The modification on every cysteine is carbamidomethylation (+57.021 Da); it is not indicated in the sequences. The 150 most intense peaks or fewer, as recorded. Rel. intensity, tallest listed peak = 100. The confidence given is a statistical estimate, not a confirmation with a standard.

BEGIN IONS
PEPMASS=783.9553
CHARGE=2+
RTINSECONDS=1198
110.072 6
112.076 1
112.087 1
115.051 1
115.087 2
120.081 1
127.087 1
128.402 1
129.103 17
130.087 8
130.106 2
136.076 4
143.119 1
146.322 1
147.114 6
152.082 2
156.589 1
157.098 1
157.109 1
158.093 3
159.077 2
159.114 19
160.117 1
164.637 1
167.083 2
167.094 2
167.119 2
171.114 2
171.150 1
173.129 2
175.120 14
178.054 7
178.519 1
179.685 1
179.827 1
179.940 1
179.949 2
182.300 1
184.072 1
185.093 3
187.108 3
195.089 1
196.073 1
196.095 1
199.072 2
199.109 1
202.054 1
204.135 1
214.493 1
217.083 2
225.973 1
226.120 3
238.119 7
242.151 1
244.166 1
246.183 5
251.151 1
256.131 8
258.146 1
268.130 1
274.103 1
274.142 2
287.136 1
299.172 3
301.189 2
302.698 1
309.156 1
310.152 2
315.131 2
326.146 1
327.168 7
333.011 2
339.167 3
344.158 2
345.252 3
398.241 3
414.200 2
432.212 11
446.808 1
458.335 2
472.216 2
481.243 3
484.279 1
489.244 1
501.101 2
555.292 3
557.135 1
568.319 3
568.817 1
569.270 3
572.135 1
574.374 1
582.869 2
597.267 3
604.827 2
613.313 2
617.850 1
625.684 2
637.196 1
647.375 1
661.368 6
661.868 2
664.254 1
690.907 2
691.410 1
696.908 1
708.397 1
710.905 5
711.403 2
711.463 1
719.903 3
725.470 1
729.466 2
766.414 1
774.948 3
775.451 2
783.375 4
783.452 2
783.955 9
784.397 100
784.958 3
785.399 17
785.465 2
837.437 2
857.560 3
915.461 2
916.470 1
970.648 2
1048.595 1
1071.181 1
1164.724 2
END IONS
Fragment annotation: 147.114 y1, 246.183 y2, 345.252 y3, 458.335 y4, 729.466 y6, 857.560 y7, 970.648 y8, 1164.724 y10, 582.869 y10++, 690.907 y12++, 187.108 b2, 274.142 b3, 597.267 b6, 555.292 b10++, 661.368 b12++, 710.905 b13++, 129.103 y1-H2O, 130.087 y1-NH3, 256.131 b3-H2O, 159.114 a2, 569.270 a6, 774.948 precursor-H2O++, 783.955 precursor++, 274.103 internal SEG, 110.072 imm. H, 112.087 imm. R-NH3, 130.106 y1-H2O isotope, 160.117 a2 isotope, 661.868 b12++ isotope, 691.410 y12++ isotope, 711.403 b13++ isotope, 775.451 precursor-H2O++ isotope
Putative peptide: SVSEGHLKRN(+0.98)IVVK
Confidence in the match: almost certain
Next best: none in contention
PTMs: deamidation on N10
Formula: C68H119N21O21
Precursor mass error: +4.5 ppm
Explained intensity: 30%
Bonds covered: 10 of 13
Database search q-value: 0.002
From protein: Glial fibrillary acidic protein (GFAP, P14136)
Location: 398-411
Measured neutral mass: 1565.896 Da
Order not shown by the fragments: S1-V2, G5-H6, R9-N10

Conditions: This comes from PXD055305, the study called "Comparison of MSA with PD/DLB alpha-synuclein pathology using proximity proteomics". Source organism: Homo sapiens. Recorded for this sample: material: post-mortem brain sections (striatum and midbrain, pooled); extract: streptavidin bead capture of BAR-biotinylated proteins. Protease: trypsin. Mass spectrometer Orbitrap Fusion, fragmentation HCD.